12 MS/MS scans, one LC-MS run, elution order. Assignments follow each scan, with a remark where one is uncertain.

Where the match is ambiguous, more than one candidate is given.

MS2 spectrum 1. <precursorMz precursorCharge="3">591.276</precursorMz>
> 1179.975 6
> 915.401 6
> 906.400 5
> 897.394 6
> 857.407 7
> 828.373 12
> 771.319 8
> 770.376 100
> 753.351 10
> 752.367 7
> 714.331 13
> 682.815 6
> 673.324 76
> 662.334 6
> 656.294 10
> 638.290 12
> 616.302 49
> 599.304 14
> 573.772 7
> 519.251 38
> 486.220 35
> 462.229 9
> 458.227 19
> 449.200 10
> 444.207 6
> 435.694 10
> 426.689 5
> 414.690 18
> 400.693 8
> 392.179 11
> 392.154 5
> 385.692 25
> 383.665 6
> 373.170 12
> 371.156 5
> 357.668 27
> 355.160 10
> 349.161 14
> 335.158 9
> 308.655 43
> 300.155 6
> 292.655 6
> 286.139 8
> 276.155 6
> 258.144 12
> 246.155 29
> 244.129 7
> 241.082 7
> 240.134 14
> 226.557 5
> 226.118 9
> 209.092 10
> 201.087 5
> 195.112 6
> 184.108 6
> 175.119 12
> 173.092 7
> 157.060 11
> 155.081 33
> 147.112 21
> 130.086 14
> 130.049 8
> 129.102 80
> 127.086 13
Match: [+57.0215]-GPHHLDNSSPGPGSEAR
Confidence: 0.70
Lower-ranked matches: something else 0.30
Fragment assignments: y1+ at 175.119 | y2+ at 246.155 | y4+ at 462.229 | y5+ at 519.251 | y6+ at 616.302 | y6++ at 308.655 | y7+ at 673.324 | y8+ at 770.376 | y8++ at 385.692 | y9+ at 857.407 | b3+ at 349.161 | b4+ at 486.220 | b5+ at 599.304 | b5++ at 300.155 | b6+ at 714.331 | b6++ at 357.668 | b7+ at 828.373 | b7++ at 414.690 | b8+ at 915.401 | y7-NH3+ at 656.294 | y8-H2O+ at 752.367 | y8-NH3+ at 753.351 | b8-H2O+ at 897.394 | b8-H2O++ at 449.200 | a2+ at 184.108 | a4+ at 458.227 | PG-CO internal at 127.086 | PG internal at 155.081 | EA-CO internal at 173.092 | EA internal at 201.087 | PGSE internal at 371.156

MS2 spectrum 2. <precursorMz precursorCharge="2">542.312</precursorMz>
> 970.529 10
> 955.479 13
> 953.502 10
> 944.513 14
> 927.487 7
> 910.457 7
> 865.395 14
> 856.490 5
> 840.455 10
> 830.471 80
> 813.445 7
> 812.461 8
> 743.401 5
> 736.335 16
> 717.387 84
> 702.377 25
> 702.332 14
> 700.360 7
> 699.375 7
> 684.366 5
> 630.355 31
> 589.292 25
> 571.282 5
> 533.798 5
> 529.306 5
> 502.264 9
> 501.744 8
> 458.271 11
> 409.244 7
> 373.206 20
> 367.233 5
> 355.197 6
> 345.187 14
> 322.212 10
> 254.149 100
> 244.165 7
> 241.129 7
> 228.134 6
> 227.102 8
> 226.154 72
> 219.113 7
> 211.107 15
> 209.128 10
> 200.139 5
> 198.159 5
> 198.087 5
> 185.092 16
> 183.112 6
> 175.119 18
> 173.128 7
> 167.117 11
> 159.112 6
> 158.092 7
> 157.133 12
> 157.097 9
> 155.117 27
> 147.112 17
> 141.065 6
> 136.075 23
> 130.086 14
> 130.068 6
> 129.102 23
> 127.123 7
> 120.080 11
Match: [+26.0157]-LNLSTRPEK
Confidence: 0.80
Lower-ranked matches: something else 0.20
Fragment assignments: y1+ at 147.112 | y3+ at 373.206 | y4+ at 529.306 | y5+ at 630.355 | y6+ at 717.387 | y7+ at 830.471 | y8+ at 944.513 | b2+ at 254.149 | b3+ at 367.233 | y1-H2O+ at 129.102 | y1-NH3+ at 130.086 | y3-H2O+ at 355.197 | y6-H2O+ at 699.375 | y6-NH3+ at 700.360 | y7-H2O+ at 812.461 | y7-NH3+ at 813.445 | y8-NH3+ at 927.487 | a2+ at 226.154 | parent-NH3++ at 533.798 | NL-CO internal at 200.139 | PE internal at 227.102 | NL internal at 228.134 | STR internal at 345.187 | LSTR internal at 458.271

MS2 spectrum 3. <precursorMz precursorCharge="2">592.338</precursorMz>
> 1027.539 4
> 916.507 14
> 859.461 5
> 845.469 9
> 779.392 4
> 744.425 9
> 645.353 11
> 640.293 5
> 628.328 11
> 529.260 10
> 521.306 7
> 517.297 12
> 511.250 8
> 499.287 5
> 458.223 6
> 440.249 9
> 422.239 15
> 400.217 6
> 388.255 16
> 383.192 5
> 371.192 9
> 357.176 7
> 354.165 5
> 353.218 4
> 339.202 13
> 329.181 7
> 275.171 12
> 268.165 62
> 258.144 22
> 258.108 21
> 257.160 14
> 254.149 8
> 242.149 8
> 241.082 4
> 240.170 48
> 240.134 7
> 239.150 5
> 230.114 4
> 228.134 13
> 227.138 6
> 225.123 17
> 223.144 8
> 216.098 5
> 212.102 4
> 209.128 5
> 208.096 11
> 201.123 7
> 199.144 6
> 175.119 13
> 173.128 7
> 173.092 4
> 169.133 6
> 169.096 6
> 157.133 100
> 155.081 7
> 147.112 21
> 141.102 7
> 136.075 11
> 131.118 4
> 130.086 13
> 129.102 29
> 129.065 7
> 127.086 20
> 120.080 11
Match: [+26.0157]-LQATVQELQK
Confidence: 0.90
Fragment assignments: y1+ at 147.112 | y2+ at 275.171 | y3+ at 388.255 | y4+ at 517.297 | y5+ at 645.353 | y6+ at 744.425 | y7+ at 845.469 | y8+ at 916.507 | b2+ at 268.165 | b3+ at 339.202 | b4+ at 440.249 | y1-H2O+ at 129.102 | y1-NH3+ at 130.086 | y2-H2O+ at 257.160 | y2-NH3+ at 258.144 | y4-H2O+ at 499.287 | y5-NH3+ at 628.328 | y9-NH3+ at 1027.539 | b4-H2O+ at 422.239 | b5-H2O+ at 521.306 | b7-NH3+ at 779.392 | a2+ at 240.170 | AT-H2O internal at 155.081 | AT internal at 173.092 | TV-CO internal at 173.128 | TV internal at 201.123 | VQ internal at 228.134 | QE-CO internal at 230.114 | LQ internal at 242.149 | QE internal at 258.108 | TVQ internal at 329.181 | VQE internal at 357.176 | QEL internal at 371.192 | QATV internal at 400.217 | TVQE internal at 458.223

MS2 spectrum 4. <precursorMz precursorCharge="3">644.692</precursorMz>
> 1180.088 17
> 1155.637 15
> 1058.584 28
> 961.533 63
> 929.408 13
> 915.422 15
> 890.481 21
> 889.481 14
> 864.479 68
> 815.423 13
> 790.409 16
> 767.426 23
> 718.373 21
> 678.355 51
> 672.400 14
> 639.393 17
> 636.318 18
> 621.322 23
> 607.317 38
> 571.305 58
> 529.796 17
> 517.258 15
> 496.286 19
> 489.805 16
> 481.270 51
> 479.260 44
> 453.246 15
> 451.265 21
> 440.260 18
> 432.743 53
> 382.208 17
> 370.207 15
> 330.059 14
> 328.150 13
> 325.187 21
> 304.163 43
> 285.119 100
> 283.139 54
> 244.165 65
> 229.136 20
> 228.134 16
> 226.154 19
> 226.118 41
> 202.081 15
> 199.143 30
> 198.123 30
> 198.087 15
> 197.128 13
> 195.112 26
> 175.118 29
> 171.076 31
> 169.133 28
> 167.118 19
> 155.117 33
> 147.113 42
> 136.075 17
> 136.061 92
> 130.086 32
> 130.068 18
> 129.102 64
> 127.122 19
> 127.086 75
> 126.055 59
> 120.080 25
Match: [+57.0215]-PAGPVQAVPPPPPVPTEPK
Confidence: 0.75
Lower-ranked matches: something else 0.25
Fragment assignments: y1+ at 147.113 | y2+ at 244.165 | y5+ at 571.305 | y7+ at 767.426 | y8+ at 864.479 | y8++ at 432.743 | y9+ at 961.533 | y9++ at 481.270 | y10+ at 1058.584 | y10++ at 529.796 | y11+ at 1155.637 | b2+ at 226.118 | b3+ at 283.139 | b5+ at 479.260 | b6+ at 607.317 | b7+ at 678.355 | y1-H2O+ at 129.102 | y1-NH3+ at 130.086 | y2-H2O+ at 226.154 | a1+ at 127.086 | a2+ at 198.123 | a5+ at 451.265 | PP-CO internal at 167.118 | PV-CO internal at 169.133 | PP internal at 195.112 | PV internal at 197.128 | VQ internal at 228.134 | PVQ internal at 325.187 | PTE internal at 328.150 | GPVQ internal at 382.208 | PPVPTE internal at 621.322

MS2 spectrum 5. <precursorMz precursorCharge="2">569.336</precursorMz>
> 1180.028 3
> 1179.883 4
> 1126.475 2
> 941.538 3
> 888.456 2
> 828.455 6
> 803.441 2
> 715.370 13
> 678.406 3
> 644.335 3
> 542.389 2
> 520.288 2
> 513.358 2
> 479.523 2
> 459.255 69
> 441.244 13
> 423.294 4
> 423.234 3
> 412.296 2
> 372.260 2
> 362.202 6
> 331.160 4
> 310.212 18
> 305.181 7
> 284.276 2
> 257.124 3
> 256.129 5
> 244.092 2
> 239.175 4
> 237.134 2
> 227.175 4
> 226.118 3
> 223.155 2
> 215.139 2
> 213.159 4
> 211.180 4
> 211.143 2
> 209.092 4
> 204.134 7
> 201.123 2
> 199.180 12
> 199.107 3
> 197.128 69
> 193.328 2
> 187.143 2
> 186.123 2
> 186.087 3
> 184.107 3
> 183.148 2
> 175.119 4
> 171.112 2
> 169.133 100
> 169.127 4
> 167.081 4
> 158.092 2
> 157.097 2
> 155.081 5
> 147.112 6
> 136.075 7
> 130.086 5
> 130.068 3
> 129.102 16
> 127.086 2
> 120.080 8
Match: [+26.0157]-AVLIAGQPGTGK
Confidence: 0.90
Fragment assignments: y1+ at 147.112 | y2+ at 204.134 | y3+ at 305.181 | y4+ at 362.202 | y5+ at 459.255 | y7+ at 644.335 | y8+ at 715.370 | y9+ at 828.455 | y10+ at 941.538 | b2+ at 197.128 | b3+ at 310.212 | b4+ at 423.294 | y1-H2O+ at 129.102 | y1-NH3+ at 130.086 | y2-H2O+ at 186.123 | y5-H2O+ at 441.244 | a2+ at 169.133 | PG-CO internal at 127.086 | PG internal at 155.081 | GQ-CO internal at 158.092 | GQ internal at 186.087 | LI-CO internal at 199.180 | VL internal at 213.159 | QP internal at 226.118 | LI internal at 227.175 | PGT internal at 256.129 | AGQ internal at 257.124

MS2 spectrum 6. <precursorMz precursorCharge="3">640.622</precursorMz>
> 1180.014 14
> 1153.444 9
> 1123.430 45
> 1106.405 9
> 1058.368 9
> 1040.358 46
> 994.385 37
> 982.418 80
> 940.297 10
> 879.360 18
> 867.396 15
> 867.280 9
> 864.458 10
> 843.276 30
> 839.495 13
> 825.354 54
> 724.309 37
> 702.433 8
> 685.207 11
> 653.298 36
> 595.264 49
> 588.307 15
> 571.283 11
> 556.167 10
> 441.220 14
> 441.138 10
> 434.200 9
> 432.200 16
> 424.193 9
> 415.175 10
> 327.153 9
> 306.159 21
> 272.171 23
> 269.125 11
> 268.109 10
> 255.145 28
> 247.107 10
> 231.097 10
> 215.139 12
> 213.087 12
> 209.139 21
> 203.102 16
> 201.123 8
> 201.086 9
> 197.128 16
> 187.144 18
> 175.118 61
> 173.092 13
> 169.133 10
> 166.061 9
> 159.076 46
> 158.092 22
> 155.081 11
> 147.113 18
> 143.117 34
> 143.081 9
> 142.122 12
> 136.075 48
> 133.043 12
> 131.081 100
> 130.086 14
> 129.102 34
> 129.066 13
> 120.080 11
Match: [+26.0157]-SGNRPDVDDITEYC[+57.0215]PR
Confidence: 0.85
Lower-ranked matches: something else 0.15
Fragment assignments: y1+ at 175.118 | y2+ at 272.171 | y3+ at 432.200 | y4+ at 595.264 | y5+ at 724.309 | y6+ at 825.354 | b4+ at 441.220 | b6+ at 653.298 | b6++ at 327.153 | b8+ at 867.396 | b8++ at 434.200 | b9+ at 982.418 | y1-NH3+ at 158.092 | y2-NH3+ at 255.145 | y3-NH3+ at 415.175 | b4-NH3+ at 424.193 | a2+ at 143.081 | immonium C(cam) at 133.043 | immonium Y at 136.075

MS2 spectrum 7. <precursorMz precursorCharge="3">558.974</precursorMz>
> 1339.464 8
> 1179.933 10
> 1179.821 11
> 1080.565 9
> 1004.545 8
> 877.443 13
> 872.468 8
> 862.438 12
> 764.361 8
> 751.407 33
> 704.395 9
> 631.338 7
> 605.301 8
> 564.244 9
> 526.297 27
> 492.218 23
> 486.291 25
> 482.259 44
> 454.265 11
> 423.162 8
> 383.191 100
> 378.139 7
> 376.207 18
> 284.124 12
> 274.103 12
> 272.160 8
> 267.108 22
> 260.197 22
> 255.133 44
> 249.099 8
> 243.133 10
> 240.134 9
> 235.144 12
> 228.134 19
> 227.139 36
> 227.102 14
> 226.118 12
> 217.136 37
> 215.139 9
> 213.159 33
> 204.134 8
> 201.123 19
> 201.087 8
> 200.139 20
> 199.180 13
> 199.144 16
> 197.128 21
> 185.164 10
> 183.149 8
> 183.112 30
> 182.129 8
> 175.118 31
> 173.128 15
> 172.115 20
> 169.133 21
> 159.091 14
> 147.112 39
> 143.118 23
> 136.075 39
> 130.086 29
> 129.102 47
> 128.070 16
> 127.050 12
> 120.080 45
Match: [+26.0157]-VEQVLSLEPQHELK
Confidence: 0.90
Fragment assignments: y1+ at 147.112 | y2+ at 260.197 | y4+ at 526.297 | y6+ at 751.407 | y6++ at 376.207 | y9+ at 1080.565 | b2+ at 255.133 | b3+ at 383.191 | b4+ at 482.259 | y1-H2O+ at 129.102 | y1-NH3+ at 130.086 | y7-H2O+ at 862.438 | a2+ at 227.139 | a4+ at 454.265 | EPQH internal at 492.218 | PQHEL internal at 605.301

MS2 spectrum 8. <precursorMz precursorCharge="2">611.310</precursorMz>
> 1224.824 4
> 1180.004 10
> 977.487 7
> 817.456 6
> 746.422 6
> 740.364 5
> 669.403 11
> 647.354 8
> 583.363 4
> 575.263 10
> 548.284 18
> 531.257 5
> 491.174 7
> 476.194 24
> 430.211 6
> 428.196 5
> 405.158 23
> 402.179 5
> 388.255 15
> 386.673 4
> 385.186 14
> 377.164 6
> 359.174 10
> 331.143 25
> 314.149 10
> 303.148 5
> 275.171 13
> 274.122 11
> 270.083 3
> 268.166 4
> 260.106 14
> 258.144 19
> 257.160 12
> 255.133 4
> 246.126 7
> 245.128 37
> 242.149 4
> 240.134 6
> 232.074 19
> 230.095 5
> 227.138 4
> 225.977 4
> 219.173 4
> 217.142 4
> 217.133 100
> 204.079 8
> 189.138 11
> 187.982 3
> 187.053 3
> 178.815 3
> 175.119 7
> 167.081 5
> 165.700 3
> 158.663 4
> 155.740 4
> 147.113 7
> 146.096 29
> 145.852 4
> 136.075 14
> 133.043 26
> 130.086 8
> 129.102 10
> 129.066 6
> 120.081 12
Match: [+26.0157]-FAC[+57.0215]AVVC[+57.0215]IQK
Confidence: 0.90
Fragment assignments: y1+ at 147.113 | y2+ at 275.171 | y3+ at 388.255 | y4+ at 548.284 | y5+ at 647.354 | y6+ at 746.422 | y7+ at 817.456 | y8+ at 977.487 | b2+ at 245.128 | b3+ at 405.158 | b4+ at 476.194 | b5+ at 575.263 | y1-H2O+ at 129.102 | y1-NH3+ at 130.086 | y2-H2O+ at 257.160 | y2-NH3+ at 258.144 | y4-NH3+ at 531.257 | a1+ at 146.096 | a2+ at 217.133 | a3+ at 377.164 | AC[+57.0215]-CO internal at 204.079 | AC[+57.0215] internal at 232.074 | IQ internal at 242.149 | C[+57.0215]I-CO internal at 246.126 | VC[+57.0215] internal at 260.106 | C[+57.0215]I internal at 274.122 | C[+57.0215]AV internal at 331.143 | VVC[+57.0215] internal at 359.174 | C[+57.0215]IQ internal at 402.179 | C[+57.0215]AVV internal at 430.211 | immonium F at 120.081 | immonium C(cam) at 133.043

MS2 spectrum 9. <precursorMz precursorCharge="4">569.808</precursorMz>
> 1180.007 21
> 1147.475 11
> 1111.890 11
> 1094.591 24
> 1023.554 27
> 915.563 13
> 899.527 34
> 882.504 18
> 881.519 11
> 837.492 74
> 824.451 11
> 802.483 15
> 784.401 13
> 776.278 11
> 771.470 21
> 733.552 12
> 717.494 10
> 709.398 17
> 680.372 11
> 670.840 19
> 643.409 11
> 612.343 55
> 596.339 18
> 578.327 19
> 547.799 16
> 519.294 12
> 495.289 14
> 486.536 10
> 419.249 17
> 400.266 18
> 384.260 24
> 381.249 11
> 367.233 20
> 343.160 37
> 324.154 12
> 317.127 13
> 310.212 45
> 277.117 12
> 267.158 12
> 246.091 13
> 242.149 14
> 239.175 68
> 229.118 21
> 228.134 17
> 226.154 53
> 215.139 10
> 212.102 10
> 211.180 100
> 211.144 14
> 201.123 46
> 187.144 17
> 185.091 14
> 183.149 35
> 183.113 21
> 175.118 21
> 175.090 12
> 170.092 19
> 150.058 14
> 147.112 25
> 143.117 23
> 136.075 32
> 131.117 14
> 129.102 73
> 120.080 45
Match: [+26.0157]-VLAGQTLDINMAGEPKPDRPK
Confidence: 0.90
Fragment assignments: y1+ at 147.112 | y3+ at 400.266 | y5+ at 612.343 | y7+ at 837.492 | y7++ at 419.249 | y9+ at 1023.554 | y10+ at 1094.591 | y10++ at 547.799 | y14++ at 784.401 | b2+ at 239.175 | b3+ at 310.212 | b4+ at 367.233 | b5+ at 495.289 | b6+ at 596.339 | b8+ at 824.451 | y1-H2O+ at 129.102 | y2-H2O+ at 226.154 | b6-H2O+ at 578.327 | a2+ at 211.180 | LAG internal at 242.149 | NMA internal at 317.127 | DIN internal at 343.160

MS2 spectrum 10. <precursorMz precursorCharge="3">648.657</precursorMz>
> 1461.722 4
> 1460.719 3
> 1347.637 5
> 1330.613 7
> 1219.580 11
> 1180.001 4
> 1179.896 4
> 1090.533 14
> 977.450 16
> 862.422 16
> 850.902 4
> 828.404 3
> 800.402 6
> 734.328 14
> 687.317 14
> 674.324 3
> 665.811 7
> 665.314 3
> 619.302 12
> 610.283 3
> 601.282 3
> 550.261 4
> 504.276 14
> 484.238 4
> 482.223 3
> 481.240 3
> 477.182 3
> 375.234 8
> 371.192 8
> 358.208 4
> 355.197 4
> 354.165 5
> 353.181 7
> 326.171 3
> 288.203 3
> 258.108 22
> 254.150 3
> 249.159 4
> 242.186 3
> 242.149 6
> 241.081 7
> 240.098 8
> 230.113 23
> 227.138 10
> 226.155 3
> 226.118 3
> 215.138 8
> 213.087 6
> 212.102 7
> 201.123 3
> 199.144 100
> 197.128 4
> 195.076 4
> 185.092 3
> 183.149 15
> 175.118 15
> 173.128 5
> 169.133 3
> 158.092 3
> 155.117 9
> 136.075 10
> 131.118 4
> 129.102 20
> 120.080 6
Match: [+26.0157]-SIQEIQELDKDDESLR
Confidence: 0.85
Lower-ranked matches: something else 0.15
Fragment assignments: y1+ at 175.118 | y2+ at 288.203 | y3+ at 375.234 | y4+ at 504.276 | y5+ at 619.302 | y6+ at 734.328 | y7+ at 862.422 | y8+ at 977.450 | y9+ at 1090.533 | y10+ at 1219.580 | y11+ at 1347.637 | y11++ at 674.324 | y12+ at 1460.719 | b2+ at 227.138 | b3+ at 355.197 | b4+ at 484.238 | y1-NH3+ at 158.092 | y3-NH3+ at 358.208 | y11-NH3+ at 1330.613 | y11-H2O++ at 665.314 | y11-NH3++ at 665.811 | y14-NH3++ at 850.902 | a2+ at 199.144 | SL-CO internal at 173.128 | SL internal at 201.123 | QE-CO internal at 230.113 | QE-H2O internal at 240.098 | IQ internal at 242.149 | QE internal at 258.108 | IQE-H2O internal at 353.181 | IQE internal at 371.192 | y12+ isotope at 1461.722

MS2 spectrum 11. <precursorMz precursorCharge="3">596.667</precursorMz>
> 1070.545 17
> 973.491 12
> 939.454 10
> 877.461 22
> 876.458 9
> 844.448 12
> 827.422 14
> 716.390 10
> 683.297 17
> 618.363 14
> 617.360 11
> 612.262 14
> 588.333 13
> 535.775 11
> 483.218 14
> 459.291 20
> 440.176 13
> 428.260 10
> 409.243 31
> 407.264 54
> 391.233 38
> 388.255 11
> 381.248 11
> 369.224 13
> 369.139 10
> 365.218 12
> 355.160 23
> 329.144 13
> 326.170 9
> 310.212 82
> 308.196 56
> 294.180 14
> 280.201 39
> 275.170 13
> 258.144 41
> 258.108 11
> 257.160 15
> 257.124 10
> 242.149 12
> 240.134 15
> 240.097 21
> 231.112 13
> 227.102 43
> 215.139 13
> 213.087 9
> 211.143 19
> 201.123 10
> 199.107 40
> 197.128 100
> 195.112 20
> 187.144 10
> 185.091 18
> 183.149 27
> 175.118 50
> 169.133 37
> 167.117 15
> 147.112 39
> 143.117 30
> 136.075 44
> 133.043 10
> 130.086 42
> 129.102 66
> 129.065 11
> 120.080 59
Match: [+26.0157]-LGLPPLTPEQQEALQK
Confidence: 0.90
Fragment assignments: y1+ at 147.112 | y2+ at 275.170 | y3+ at 388.255 | y4+ at 459.291 | y5+ at 588.333 | y6+ at 716.390 | y7+ at 844.448 | y8+ at 973.491 | y9+ at 1070.545 | y9++ at 535.775 | b2+ at 197.128 | b3+ at 310.212 | b4+ at 407.264 | y1-H2O+ at 129.102 | y1-NH3+ at 130.086 | y2-H2O+ at 257.160 | y2-NH3+ at 258.144 | y7-NH3+ at 827.422 | a2+ at 169.133 | LPP internal at 308.196 | QEA internal at 329.144 | PEQ internal at 355.160 | GLPP internal at 365.218 | PPLT internal at 409.243 | PEQQ internal at 483.218 | PEQQE internal at 612.262 | PEQQEA internal at 683.297

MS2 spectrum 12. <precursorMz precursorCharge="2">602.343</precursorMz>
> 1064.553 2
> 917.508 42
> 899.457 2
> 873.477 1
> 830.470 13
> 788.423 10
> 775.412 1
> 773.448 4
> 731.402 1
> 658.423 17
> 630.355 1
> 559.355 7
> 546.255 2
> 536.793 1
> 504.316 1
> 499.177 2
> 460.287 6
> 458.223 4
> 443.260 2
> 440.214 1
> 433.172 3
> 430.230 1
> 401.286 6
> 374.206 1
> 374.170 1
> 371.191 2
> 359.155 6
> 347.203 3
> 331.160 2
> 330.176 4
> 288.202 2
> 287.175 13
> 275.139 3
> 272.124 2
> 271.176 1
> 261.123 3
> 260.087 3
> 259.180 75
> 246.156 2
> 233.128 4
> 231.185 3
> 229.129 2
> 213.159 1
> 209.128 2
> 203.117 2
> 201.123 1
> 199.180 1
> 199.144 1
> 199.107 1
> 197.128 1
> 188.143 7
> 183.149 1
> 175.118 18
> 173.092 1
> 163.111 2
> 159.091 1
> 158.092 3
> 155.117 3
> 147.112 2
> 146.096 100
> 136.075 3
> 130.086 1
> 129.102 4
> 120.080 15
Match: [+26.0157]-LFSGDVVLTAR
Confidence: 0.90
Fragment assignments: y1+ at 175.118 | y2+ at 246.156 | y3+ at 347.203 | y4+ at 460.287 | y5+ at 559.355 | y6+ at 658.423 | y7+ at 773.448 | y8+ at 830.470 | y9+ at 917.508 | b2+ at 287.175 | b3+ at 374.206 | b5+ at 546.255 | y1-NH3+ at 158.092 | y2-NH3+ at 229.129 | y3-NH3+ at 330.176 | y4-NH3+ at 443.260 | y5-H2O++ at 271.176 | a2+ at 259.180 | TA internal at 173.092 | VV internal at 199.144 | VL internal at 213.159 | SGD internal at 260.087 | GDV internal at 272.124 | SGDV internal at 359.155 | GDVV internal at 371.191 | immonium F at 120.080

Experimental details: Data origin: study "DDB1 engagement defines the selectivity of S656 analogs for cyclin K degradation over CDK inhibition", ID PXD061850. Taxonomy: Homo sapiens. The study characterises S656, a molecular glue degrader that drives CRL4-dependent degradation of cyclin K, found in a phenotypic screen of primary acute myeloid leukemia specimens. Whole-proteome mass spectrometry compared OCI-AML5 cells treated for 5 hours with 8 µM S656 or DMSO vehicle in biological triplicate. Conditions of this sample: strain: OCI-AML5; material: cells. Proteins were subjected to digestion with trypsin. Setup: Q Exactive HF, HCD.